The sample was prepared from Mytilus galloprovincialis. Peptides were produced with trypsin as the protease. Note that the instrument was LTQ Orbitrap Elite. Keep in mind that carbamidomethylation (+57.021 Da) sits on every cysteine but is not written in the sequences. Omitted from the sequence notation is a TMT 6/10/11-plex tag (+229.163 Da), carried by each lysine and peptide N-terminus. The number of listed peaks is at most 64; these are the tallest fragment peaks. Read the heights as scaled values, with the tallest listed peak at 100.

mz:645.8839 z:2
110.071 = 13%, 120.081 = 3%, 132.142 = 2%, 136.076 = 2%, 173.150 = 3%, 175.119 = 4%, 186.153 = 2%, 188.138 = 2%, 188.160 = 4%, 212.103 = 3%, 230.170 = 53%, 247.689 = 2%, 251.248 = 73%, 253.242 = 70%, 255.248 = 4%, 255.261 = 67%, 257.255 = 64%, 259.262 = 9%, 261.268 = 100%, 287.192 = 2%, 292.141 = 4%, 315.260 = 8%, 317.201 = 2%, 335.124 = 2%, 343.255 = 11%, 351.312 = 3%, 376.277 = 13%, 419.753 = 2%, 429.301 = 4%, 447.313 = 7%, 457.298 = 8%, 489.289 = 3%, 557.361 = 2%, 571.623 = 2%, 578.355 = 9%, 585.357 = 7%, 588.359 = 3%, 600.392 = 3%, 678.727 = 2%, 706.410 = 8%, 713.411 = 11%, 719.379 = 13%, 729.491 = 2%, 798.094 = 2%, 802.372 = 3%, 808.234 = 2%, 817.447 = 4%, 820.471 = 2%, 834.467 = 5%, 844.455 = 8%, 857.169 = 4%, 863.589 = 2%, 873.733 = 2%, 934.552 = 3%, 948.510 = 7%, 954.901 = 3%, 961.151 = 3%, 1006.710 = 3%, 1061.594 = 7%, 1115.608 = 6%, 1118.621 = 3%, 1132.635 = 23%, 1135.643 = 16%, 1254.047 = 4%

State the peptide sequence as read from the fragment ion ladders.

The precursor appears at m/z 645.8839 with charge 2+; its neutral mass is 1289.753 Da.

y-ion ladder, read starting at the C-terminus, from H2O plus a proton (19.018):
y1 376.277: +357.259 = K(+229.16)
y2 447.313: +71.036 = A
y3 578.355: +131.042 = M
y4 706.410: +128.055 = Q
y5 834.467: +128.057 = Q
y6 948.510: +114.043 = N
The last y ion falls 342.25 short of MH+, which corresponds to L/I with the terminal +229.16

Reading from the N-terminal end, the b series starts at a proton (1.007):
b1 343.255: +342.248 = L/I with the terminal +229.16
b2 457.298: +114.043 = N
b3 585.357: +128.059 = Q
b4 713.411: +128.054 = Q
b5 844.455: +131.044 = M
Difference between MH+ less water and the last b ion: 428.29 = possibly A + K(+229.16)

The peptide matched here is LNQQMAK; its mass is calculated as 1289.753 Da. The masses do not tell L from I, so that choice is not read from the ladders.

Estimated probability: 0.99
Ions assigned: whole tag = 230.17 | a1 = 315.26 | b1 = 343.26 | y1 = 376.28 | a2 = 429.30 | y2 = 447.31 | b2 = 457.30 | a3 = 557.36 | y3 = 578.36 | b3 = 585.36 | y4 = 706.41 | b4 = 713.41 | y5-NH3 = 817.45 | y5 = 834.47 | b5 = 844.46 | y6 = 948.51